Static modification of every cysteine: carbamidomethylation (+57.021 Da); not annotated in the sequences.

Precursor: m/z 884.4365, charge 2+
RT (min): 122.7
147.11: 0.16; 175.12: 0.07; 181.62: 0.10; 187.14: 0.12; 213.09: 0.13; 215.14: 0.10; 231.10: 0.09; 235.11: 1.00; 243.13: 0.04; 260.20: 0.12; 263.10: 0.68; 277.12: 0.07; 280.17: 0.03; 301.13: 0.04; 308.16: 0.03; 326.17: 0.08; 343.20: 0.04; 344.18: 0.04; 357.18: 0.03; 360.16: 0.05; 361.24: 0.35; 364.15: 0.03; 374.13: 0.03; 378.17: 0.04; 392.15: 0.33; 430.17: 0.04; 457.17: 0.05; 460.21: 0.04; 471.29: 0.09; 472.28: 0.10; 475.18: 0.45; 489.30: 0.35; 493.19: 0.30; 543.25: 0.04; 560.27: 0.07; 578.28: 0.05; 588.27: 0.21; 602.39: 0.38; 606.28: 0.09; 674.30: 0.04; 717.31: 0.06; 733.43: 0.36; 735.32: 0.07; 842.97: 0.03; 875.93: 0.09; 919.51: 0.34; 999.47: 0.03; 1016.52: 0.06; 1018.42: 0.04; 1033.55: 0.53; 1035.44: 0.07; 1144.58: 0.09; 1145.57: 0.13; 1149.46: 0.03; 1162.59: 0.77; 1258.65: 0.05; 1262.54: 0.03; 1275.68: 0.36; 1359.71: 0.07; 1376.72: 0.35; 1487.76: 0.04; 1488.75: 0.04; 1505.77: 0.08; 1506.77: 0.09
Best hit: DFETLENWMLQTLK
Match confidence: high, 99%
Could also be: none found
PTMs: none; Chemical formula: C80H122N18O25S; Monoisotopic mass: 1766.8549 Da; Precursor error: +2.0 ppm; Explained intensity: 95%; Bond coverage: 12 of 13; Observed mass: 1766.858 Da
Explained peaks: y1+ (147.11), y2+ (260.20), y3+ (361.24), y4+ (489.30), y5+ (602.39), y6+ (733.43), y7+ (919.51), y8+ (1033.55), y9+ (1162.59), y10+ (1275.68), y11+ (1376.72), y12+ (1505.77), b2+ (263.10), b3+ (392.15), b4+ (493.19), b5+ (606.28), b6+ (735.32), b8+ (1035.44), y4-H2O+ (471.29), y4-NH3+ (472.28), y8-NH3+ (1016.52), y9-H2O+ (1144.58), y9-NH3+ (1145.57), y10-NH3+ (1258.65), y11-NH3+ (1359.71), y12-H2O+ (1487.76), y12-NH3+ (1488.75), b3-H2O+ (374.13), b4-H2O+ (475.18), b5-H2O+ (588.27), b6-H2O+ (717.31), b8-NH3+ (1018.42), b9-NH3+ (1149.46), b10-NH3+ (1262.54), a2+ (235.11), a3+ (364.15), a5+ (578.28), parent-NH3++ (875.93), int TL-CO (187.14), int ET-H2O (213.09), int TL (215.14), int ET (231.10), int LE (243.13), int FE (277.12), int NW (301.13), int ETL-H2O (326.17), int LQT (343.20), int ETL (344.18), int LEN (357.18), int FET-H2O (360.16), int FET (378.17), int ENW (430.17), y12+ iso1 (1506.77)

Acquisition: Species of origin: Cricetulus griseus. Experimental condition: strain: CHO-K1GS (non-antibody producing); material: cell pellet; medium: CD FortiCHO with 4 mM L-glutamine; treatment: cycloheximide before harvest; dose: 100 µg/ml for 5 min; time: 96 h (exponential phase). Digestion enzyme: trypsin. Fragmentation by HCD; spectra measured on Orbitrap Eclipse.